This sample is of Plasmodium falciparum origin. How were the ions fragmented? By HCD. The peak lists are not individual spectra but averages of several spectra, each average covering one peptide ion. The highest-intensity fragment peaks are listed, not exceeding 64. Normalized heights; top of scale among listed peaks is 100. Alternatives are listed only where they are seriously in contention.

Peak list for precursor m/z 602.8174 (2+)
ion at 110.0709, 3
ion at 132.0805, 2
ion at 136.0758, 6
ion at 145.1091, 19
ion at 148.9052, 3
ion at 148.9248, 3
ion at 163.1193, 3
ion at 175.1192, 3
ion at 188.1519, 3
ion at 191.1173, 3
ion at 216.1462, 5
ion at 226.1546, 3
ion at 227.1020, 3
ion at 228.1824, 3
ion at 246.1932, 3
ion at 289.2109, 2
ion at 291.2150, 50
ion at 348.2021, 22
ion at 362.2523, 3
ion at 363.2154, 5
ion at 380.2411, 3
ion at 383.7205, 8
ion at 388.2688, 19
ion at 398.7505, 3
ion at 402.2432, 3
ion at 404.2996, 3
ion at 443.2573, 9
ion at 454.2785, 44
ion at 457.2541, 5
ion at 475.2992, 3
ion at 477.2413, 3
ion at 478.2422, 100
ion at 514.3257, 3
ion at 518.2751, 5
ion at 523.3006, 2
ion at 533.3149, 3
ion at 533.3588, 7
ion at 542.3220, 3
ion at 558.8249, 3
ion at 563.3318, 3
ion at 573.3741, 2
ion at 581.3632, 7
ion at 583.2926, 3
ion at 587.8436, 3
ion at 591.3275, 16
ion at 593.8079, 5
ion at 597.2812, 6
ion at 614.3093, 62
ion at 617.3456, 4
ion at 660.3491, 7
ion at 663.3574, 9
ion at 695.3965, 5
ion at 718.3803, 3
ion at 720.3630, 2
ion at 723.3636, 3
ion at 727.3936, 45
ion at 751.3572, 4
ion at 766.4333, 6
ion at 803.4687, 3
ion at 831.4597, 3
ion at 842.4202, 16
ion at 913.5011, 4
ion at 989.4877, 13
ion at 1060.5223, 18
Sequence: (+144.10)-AFDIC(+57.02)YK(+144.10) (almost certain, 99%)
PTMs: an iTRAQ 4-plex tag on the N-terminus, carbamidomethylation on C5 and an iTRAQ 4-plex tag on K7 | Calculated monoisotopic mass: 1203.6202 Da | Matched intensity: 65% | From protein: DNA primase small subunit (PF14_0366, Q7KQM1) | Location: 237-243 | Protein's organism: Plasmodium falciparum | Residues the ladder does not order: none
Peak annotations: 136.08 = Y immonium | 145.11 = tag ion | 188.15 = a1 | 216.15 = b1 | 291.22 = y1 | 363.22 = b2 | 454.28 = y2 | 478.24 = b3 | 563.33 = a4 | 591.33 = b4 | 593.81 = p-H2O++ | 597.28 = y3-NH3 | 614.31 = y3 | 723.36 = a5 | 727.39 = y4 | 751.36 = b5 | 842.42 = y5 | 989.49 = y6